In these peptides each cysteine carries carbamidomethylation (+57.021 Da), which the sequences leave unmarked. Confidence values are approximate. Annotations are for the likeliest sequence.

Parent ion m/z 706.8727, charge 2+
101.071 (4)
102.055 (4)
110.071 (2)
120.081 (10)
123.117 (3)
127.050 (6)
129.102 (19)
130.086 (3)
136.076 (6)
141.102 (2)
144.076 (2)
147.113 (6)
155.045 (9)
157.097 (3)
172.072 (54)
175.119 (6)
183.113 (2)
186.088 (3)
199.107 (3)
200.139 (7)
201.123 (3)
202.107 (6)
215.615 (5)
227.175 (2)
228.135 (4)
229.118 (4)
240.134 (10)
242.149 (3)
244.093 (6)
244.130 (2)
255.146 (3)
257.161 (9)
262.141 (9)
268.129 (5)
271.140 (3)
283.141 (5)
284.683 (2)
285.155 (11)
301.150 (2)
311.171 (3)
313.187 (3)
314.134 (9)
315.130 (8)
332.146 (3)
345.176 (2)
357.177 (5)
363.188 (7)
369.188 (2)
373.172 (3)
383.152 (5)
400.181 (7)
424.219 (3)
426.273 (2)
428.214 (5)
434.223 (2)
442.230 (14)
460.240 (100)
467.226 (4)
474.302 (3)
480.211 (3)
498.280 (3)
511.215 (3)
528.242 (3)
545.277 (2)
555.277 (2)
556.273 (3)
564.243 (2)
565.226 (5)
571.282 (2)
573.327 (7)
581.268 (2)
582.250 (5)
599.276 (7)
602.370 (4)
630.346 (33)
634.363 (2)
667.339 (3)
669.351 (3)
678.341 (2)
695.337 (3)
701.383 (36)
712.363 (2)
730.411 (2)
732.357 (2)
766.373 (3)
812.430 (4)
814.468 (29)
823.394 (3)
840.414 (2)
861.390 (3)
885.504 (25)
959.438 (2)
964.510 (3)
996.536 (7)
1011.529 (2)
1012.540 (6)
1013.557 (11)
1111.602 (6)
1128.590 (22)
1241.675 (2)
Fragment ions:
mz,ion
147.11,y1
262.14,y2
363.19,y3
460.24,y4
573.33,y5
630.35,y6
701.38,y7
814.47,y8
885.50,y9
1013.56,y10
1128.59,y11
1241.68,y12
172.07,b2
285.16,b3
400.18,b4
528.24,b5
599.28,b6
712.36,b7
840.41,b9
129.10,y1-H2O
130.09,y1-NH3
244.13,y2-H2O
345.18,y3-H2O
442.23,y4-H2O
996.54,y10-NH3
498.28,y10-H2O++
669.35,y13-H2O++
155.05,b2-NH3
268.13,b3-NH3
383.15,b4-NH3
511.22,b5-NH3
581.27,b6-H2O
582.25,b6-NH3
695.34,b7-NH3
766.37,b8-NH3
823.39,b9-NH3
144.08,a2
257.16,a3
571.28,a6
812.43,a9
199.11,internal PT
200.14,internal NI-CO
201.12,internal ID-CO
228.14,internal NI
229.12,internal ID
242.15,internal LAG
244.09,internal DQ
313.19,internal QAL
314.13,internal PTD
315.13,internal DQA
357.18,internal IDQ
428.21,internal IDQA
101.07,Q immonium
Top hit: GNIDQALAGLPTDK (near certain)
Elemental formula: C60H101N17O22
Error: +0.1 ppm
Backbone bonds with an ion: 12 of 13
Organism: Ectocarpus siliculosus
Precursor neutral mass: 1411.731 Da

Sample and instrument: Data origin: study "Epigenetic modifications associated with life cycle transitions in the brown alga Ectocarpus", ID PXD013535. organism=Ectocarpus siliculosus. Sample details: strain: Ec32; material: histones from isolated nuclei; extract: acid-extracted histones, SDS-PAGE gel band, protease digest. The peptides come from proteins digested with trypsin. The fragmentation method was HCD, and the measurements were made on Q Exactive HF-X.